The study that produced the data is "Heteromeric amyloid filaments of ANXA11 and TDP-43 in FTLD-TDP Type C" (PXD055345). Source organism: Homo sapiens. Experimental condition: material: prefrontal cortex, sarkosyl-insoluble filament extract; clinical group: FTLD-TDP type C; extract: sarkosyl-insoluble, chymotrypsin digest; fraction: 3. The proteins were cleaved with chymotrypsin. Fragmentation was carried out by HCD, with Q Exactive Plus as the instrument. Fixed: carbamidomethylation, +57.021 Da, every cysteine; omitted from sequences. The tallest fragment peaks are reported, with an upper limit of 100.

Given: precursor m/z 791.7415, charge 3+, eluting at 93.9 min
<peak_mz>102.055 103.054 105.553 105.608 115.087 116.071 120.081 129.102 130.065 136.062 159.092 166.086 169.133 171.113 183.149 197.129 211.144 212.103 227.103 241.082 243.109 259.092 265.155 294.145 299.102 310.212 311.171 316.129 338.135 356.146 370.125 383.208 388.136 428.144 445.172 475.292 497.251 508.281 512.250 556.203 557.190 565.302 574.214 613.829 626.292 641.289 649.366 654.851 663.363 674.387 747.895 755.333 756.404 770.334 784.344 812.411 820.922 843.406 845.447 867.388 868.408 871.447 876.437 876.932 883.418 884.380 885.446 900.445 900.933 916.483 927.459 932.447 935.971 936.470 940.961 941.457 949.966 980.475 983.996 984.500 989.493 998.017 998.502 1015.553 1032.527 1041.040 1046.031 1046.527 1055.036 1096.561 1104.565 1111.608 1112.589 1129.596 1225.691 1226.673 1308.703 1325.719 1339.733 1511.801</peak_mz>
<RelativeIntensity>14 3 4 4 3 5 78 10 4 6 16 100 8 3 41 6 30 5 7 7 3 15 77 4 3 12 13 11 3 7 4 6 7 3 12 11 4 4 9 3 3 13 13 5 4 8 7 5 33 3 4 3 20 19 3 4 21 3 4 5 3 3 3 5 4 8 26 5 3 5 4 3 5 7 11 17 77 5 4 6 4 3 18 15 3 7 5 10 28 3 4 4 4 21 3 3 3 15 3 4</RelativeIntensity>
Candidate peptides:
#1 KTKTSQGNAVNPVWEEEPIVF (prob. 0.99)
Mods: none
Explained intensity: 84%
Cleavages seen: 14 of 20
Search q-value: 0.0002
Species: Homo sapiens
Residues whose order the peaks leave open: K1-Q6, G7-N8
Interpreted peaks:
102.055 → immonium E
120.081 → immonium F
159.092 → immonium W
166.086 → y1
169.133 → internal-PV-CO
171.113 → b3-NH3++
183.149 → internal-PI-CO
197.129 → internal-PV
211.144 → internal-PI
212.103 → internal-NP
227.103 → internal-EP
241.082 → internal-EE-H2O
243.109 → internal-GNA
259.092 → internal-EE
265.155 → y2
310.212 → internal-PIV
311.171 → internal-VNP
316.129 → internal-WE
338.135 → internal-EEP-H2O
356.146 → internal-EEP
370.125 → internal-EEE-H2O
383.208 → internal-PVW
388.136 → internal-EEE
445.172 → internal-WEE
475.292 → y4
497.251 → internal-NPVW
508.281 → b10++
512.250 → internal-PVWE
565.302 → b11++
574.214 → internal-WEEE
613.829 → b12++
641.289 → internal-PVWEE
654.851 → b13-NH3++
663.363 → b13++
674.387 → b6
747.895 → b14-NH3++
756.404 → b14++
770.334 → internal-PVWEEE
812.411 → b15-NH3++
820.922 → b15++
845.447 → b8
876.437 → b16-H2O++
876.932 → b16-NH3++
885.446 → b16++
916.483 → b9
940.961 → b17-H2O++
941.457 → b17-NH3++
949.966 → b17++
989.493 → b18-H2O++
998.502 → b18++
1015.553 → b10
1046.031 → b19-H2O++
1046.527 → b19-NH3++
1055.036 → b19++
1104.565 → b20++
1129.596 → b11
1308.703 → b13-NH3
1325.719 → b13
1511.801 → b14